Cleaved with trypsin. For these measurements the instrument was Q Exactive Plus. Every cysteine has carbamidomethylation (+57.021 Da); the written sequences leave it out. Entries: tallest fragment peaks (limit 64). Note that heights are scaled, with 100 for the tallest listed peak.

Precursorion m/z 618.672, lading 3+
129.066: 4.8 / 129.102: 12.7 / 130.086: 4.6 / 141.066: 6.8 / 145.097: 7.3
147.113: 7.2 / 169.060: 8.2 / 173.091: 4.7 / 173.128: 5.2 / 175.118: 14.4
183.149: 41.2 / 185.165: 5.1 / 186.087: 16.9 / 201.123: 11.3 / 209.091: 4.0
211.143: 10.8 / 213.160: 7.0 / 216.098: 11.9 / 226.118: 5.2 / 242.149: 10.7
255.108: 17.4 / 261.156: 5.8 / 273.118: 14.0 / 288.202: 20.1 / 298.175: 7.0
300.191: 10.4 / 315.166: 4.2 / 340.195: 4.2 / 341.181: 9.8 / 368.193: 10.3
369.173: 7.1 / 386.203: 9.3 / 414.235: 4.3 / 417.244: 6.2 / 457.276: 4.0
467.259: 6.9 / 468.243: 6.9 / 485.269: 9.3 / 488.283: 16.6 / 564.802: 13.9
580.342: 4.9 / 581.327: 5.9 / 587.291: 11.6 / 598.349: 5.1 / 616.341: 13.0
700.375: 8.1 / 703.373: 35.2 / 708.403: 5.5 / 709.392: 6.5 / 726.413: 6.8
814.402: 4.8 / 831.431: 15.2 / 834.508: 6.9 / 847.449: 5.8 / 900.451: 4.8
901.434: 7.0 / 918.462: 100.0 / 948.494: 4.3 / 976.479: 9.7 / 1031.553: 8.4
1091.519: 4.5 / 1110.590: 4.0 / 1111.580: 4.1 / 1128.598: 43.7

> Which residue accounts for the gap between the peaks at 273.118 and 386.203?
With a residue mass of 113.084, leucine or isoleucine (L/I) matches the gap of 113.085.

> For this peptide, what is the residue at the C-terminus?
That is arginine (R).

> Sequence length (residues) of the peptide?
It contains 17 residues.

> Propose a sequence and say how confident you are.
ANSLVLQPISQSQAEIR 0.99

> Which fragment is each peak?
| m/z | ion |
|---|---|
| 175.118 | y1 |
| 288.202 | y2 |
| 417.244 | y3 |
| 488.283 | y4 |
| 616.341 | y5 |
| 703.373 | y6 |
| 831.431 | y7 |
| 918.462 | y8 |
| 1031.553 | y9 |
| 1128.598 | y10 |
| 564.802 | y10^2 |
| 186.087 | b2 |
| 273.118 | b3 |
| 386.203 | b4 |
| 485.269 | b5 |
| 598.349 | b6 |
| 726.413 | b7 |
| 814.402 | y7-NH3 |
| 900.451 | y8-H2O |
| 901.434 | y8-NH3 |
| 1110.590 | y10-H2O |
| 1111.580 | y10-NH3 |
| 169.060 | b2-NH3 |
| 255.108 | b3-H2O |
| 368.193 | b4-H2O |
| 369.173 | b4-NH3 |
| 467.259 | b5-H2O |
| 468.243 | b5-NH3 |
| 580.342 | b6-H2O |
| 581.327 | b6-NH3 |
| 708.403 | b7-H2O |
| 709.392 | b7-NH3 |
| 457.276 | a5 |
| 173.128 | int SL-CO |
| 183.149 | int PI-CO |
| 185.165 | int LV-CO |
| 201.123 | int SL |
| 211.143 | int PI |
| 213.160 | int LV |
| 216.098 | int SQ |
| 226.118 | int QP |
| 242.149 | int LQ |
| 298.175 | int PIS |
| 300.191 | int SLV |
| 315.166 | int NSL |
| 414.235 | int NSLV |

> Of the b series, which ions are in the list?
b2, b3, b4, b5, b6 and b7.

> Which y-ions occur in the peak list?
y1, y2, y3, y4, y5, y6, y7, y8, y9 and y10.